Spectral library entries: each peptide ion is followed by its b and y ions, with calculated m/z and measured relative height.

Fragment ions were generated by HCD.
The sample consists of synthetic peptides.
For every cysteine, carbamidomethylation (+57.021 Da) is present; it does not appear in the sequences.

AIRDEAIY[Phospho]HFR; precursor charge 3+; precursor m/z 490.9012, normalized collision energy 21
175.119 12 y1
185.128 2 b2
230.127 19 y3^2
322.187 24 y2
328.672 10 b6^2
341.230 3 b3
351.642 41 y4^2
385.214 4 b7^2
408.184 55 y5^2
443.702 43 y6^2
456.257 25 b4
459.246 40 y3
506.729 5 b8^2
508.223 32 y7^2
565.737 5 y8^2
575.258 27 b9^2
585.299 36 b5
643.788 30 y9^2
648.792 14 b10^2
656.336 100 b6
700.330 5 y10^2
702.276 87 y4
769.420 32 b7
815.360 11 y5
1012.450 13 b8

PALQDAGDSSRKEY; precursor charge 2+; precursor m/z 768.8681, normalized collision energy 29
169.097 29 b2
282.181 14 b3
410.240 9 b4
439.219 2 y3
525.267 12 b5
564.252 1 y10^2
595.320 1 y4
596.304 2 b6
613.810 5 b12^2
628.281 6 y11^2
678.331 15 b13^2
682.352 2 y5
684.823 20 y12^2
720.342 11 y13^2
768.352 8 b8
769.384 100 y6
884.411 4 y7
941.432 15 y8
1012.469 19 y9
1098.517 1 b11
1127.496 21 y10
1255.555 13 y11
1368.639 6 y12
1439.676 3 y13

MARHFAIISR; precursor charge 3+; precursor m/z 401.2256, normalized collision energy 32
175.119 47 y1
203.085 2 b2
244.663 1 y4^2
248.626 22 b4^2
262.151 35 y2
322.160 35 b5^2
357.679 28 b6^2
359.186 50 b3
375.235 90 y3
414.221 2 b7^2
422.245 8 y7^2
488.319 92 y4
496.245 100 b4
500.296 9 y8^2
535.815 54 y9^2
559.356 75 y5
643.313 11 b5
706.425 17 y6
714.350 23 b6
827.435 4 b7
843.484 7 y7

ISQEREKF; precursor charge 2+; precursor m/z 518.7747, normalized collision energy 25
166.086 9 y1
201.123 22 b2
294.181 5 y2
418.717 25 y6^2
436.235 61 b7^2
462.233 100 y7^2
579.325 6 y4
708.367 24 y5
743.368 20 b6
836.426 41 y6
871.463 13 b7
923.458 55 y7

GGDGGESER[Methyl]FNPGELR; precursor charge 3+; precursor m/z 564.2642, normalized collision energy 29
115.050 21 b2
175.119 5 y1
230.077 17 b3
286.164 21 y5^2
287.099 6 b4
288.203 14 y2
473.163 1 b6
474.267 7 y4
501.778 11 y8^2
503.715 3 b10^2
566.299 18 y9^2
571.320 40 y5
609.815 96 y10^2
674.336 39 y11^2
685.363 5 y6
702.847 100 y12^2
731.358 83 y13^2
788.871 52 y14^2
817.382 3 y15^2
832.431 3 y7
1006.422 2 b10

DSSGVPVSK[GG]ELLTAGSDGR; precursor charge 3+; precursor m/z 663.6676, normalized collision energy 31
175.119 6 y1
203.066 9 b2
232.140 16 y2
290.098 3 b3
347.120 20 b4
347.167 3 y3
434.199 3 y4
446.188 15 b5
491.221 40 y5
562.258 28 y6
630.831 2 y11^2
663.306 100 y7
663.849 20 b12^2
674.347 11 y12^2
729.341 3 b8
772.407 93 y14^2
776.390 25 y8
821.942 3 y15^2
889.474 15 y9
1018.516 12 y10
1213.606 3 b11
1347.686 9 y12

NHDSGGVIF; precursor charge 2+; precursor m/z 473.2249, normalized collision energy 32
166.086 65 y1
252.109 19 b2
279.170 14 y2
367.136 11 b3
454.168 7 b4
511.190 4 b5
568.211 49 b6
667.279 100 b7
780.363 13 b8

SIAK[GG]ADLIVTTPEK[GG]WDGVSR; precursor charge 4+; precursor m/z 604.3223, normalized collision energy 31
175.119 3 y1
201.123 16 b2
262.151 6 y2
272.160 2 b3
407.227 1 b7^2
418.241 16 y4
463.769 1 b8^2
481.246 4 y7^2
514.298 3 b4
533.268 11 y5
545.767 3 y8^2
585.336 3 b5
594.294 100 y9^2
644.818 18 y10^2
695.341 8 y11^2
700.362 5 b6
719.347 15 y6
727.398 4 b13^2
738.722 2 y18^3
744.876 10 y12^2
801.418 2 y13^2
813.446 19 b7
926.531 14 b8
961.485 8 y7
1025.599 1 b9
1090.528 4 y8
1187.580 18 y9
1288.628 1 y10
1389.676 1 y11

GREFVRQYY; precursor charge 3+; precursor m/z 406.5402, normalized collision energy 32
182.081 55 y1
214.130 8 b2
343.172 19 b3
345.145 3 y2
373.209 100 b6^2
437.238 73 b7^2
490.241 28 b4
518.770 11 b8^2
589.309 18 b5
629.304 16 y4
728.373 11 y5
745.410 5 b6
873.469 3 b7

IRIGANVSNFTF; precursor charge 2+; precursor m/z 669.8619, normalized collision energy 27
166.086 39 y1
267.134 77 y2
270.192 10 b2
362.727 9 b7^2
383.277 4 b3
406.243 6 b8^2
414.202 7 y3
440.298 2 b4
463.264 17 b9^2
511.335 7 b5
536.799 62 b10^2
587.322 52 b11^2
615.277 3 y5
625.378 21 b6
714.346 2 y6
724.446 49 b7
811.478 37 b8
925.521 100 b9
1069.531 2 y10
1072.590 86 b10
1173.637 18 b11

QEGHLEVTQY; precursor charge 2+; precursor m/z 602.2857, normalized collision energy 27
182.081 100 y1
258.108 10 b2
310.140 58 y2
315.130 1 b3
347.661 19 b6^2
397.196 36 b7^2
411.187 35 y3
447.719 35 b8^2
452.189 14 b4
510.256 4 y4
511.749 26 b9^2
565.273 23 b5
639.298 2 y5
694.315 56 b6
793.384 95 b7
894.432 56 b8
946.463 4 y8
1022.490 27 b9